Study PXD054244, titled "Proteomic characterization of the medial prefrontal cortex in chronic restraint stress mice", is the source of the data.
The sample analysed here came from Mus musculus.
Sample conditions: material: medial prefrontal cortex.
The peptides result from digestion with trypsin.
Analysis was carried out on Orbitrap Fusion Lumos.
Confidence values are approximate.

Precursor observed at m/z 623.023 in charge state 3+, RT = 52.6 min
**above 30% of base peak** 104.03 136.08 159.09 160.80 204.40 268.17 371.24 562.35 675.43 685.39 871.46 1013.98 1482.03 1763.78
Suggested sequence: [+304.2071]-GSLIGTYWNTVVPR
Reliability: 90%
Modifications: a TMTpro tag on the N-terminus | Molecular formula: C80[13C]7H136N20[15N]2O23 | Monoisotopic mass: 1866.0324 Da | Explained intensity: 58% | Bond coverage: 5 of 13 | Source protein: MKIAA0297 protein (Tecpr2, Q6ZQE1) | Neutral mass: 1866.047 Da
Peak annotations: 371.24 y3 +VPR | 685.39 y6 +NTV | 871.46 y7 +W | 562.35 b3 +[+304.2071]-GSL | 675.43 b4 +I | 136.08 Imm-Y | 159.09 Imm-W